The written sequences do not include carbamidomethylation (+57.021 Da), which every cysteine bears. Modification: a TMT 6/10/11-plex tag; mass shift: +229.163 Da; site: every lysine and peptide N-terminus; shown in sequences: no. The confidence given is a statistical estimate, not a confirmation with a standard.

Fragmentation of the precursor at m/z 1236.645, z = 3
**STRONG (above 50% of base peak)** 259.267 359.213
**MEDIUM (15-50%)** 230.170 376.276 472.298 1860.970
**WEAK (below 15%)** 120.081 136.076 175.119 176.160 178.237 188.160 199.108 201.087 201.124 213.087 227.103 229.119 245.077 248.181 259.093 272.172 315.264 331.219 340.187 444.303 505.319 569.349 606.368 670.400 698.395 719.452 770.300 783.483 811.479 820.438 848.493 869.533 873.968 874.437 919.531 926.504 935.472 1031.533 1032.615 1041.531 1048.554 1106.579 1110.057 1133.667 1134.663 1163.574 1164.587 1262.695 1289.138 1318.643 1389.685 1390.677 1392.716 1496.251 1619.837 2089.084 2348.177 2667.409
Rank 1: ELPELDDEFAKDIDEEVETLAELTEK - high, 99%
Molecular formula: C155[13C]12H266N31[15N]3O59
Bond coverage: 18 of 25
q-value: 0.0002
Organism: Bacillus subtilis
Annotation: 359.213 = b1, 230.170 = cleaved tag, 472.298 = b2, 376.276 = y1, 1860.970 = b12, 331.219 = a1, 444.303 = a2, 2089.084 = b14, 926.504 = b6, 919.531 = y6, 606.368 = y3, 698.395 = b4, 719.452 = y4, 505.319 = y2, 1041.531 = b7, 848.493 = y5, 811.479 = b5, 227.103 = internal PE, 2667.409 = y19, 1032.615 = y7, 670.400 = a4, 783.483 = a5, 340.187 = internal LPE, 120.081 = immonium F, 199.108 = internal PE-CO, 201.124 = internal LD-CO, 1262.695 = y9, 245.077 = internal DE, 569.349 = b3, 229.119 = internal LD, 1133.667 = y8, 259.093 = internal EE, 201.087 = internal AE

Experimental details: Sample organism: Bacillus subtilis PY79. The sample: strain: PY79; material: mature spores; extract: high pH reversed-phase peptide fraction; fraction: 1. Proteins were digested with trypsin. Data acquired on Orbitrap Fusion.